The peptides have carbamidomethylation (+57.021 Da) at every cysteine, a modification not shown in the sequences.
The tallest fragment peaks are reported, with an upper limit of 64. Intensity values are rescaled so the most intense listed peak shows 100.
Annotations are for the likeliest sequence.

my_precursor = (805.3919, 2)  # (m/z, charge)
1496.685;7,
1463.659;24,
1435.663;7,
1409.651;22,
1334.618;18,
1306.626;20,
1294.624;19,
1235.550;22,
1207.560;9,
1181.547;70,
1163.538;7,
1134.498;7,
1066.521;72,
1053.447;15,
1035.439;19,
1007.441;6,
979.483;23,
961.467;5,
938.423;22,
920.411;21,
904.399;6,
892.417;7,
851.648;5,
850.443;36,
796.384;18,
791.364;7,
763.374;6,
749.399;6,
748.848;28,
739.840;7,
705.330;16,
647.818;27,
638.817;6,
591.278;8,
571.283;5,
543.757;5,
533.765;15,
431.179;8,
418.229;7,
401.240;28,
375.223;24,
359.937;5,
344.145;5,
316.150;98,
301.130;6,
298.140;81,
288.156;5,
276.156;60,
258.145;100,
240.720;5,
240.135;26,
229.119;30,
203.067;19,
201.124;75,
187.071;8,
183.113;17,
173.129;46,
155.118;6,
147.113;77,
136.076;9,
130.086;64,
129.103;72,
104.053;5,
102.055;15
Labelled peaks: 147.113 is y1; 276.156 is y2; 375.223 is y3; 749.399 is y6; 850.443 is y7; 979.483 is y8; 1066.521 is y9; 533.765 is y9^2; 1181.547 is y10; 591.278 is y10^2; 1294.624 is y11; 647.818 is y11^2; 1409.651 is y12; 705.330 is y12^2; 1496.685 is y13; 748.848 is y13^2; 201.124 is b2; 316.150 is b3; 1235.550 is b11; 1334.618 is b12; 1463.659 is b13; 129.103 is y1-18; 130.086 is y1-17; 258.145 is y2-18; 961.467 is y8-18; 1163.538 is y10-18; 638.817 is y11-18^2; 739.840 is y13-18^2; 183.113 is b2-18; 298.140 is b3-18; 543.757 is b10-18^2; 173.129 is a2; 288.156 is a3; 1207.560 is a11; 1306.626 is a12; 1435.663 is a13; 796.384 is p-18^2; 203.067 is internal SD; 229.119 is internal DL; 344.145 is internal DLD; 431.179 is internal SDLD; 102.055 is imm E; 104.053 is imm M
Possible identities: {"LSDLDSETRSMVEK": 0.99}
Mods: none
Elemental formula: C65H112N18O27S
Calculated monoisotopic mass: 1608.7665 Da
Error: +1.7 ppm
Share of listed intensity explained: 85%
Protein: Nuclear migration protein nudC (Nudc, O35685)
Location: 277-290

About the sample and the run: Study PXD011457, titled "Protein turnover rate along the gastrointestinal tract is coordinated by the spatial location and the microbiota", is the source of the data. This one is from Mus musculus. Sample conditions: fraction: SAX fraction pH 3. Proteins were cut into peptides with trypsin. Fragmentation was carried out by HCD.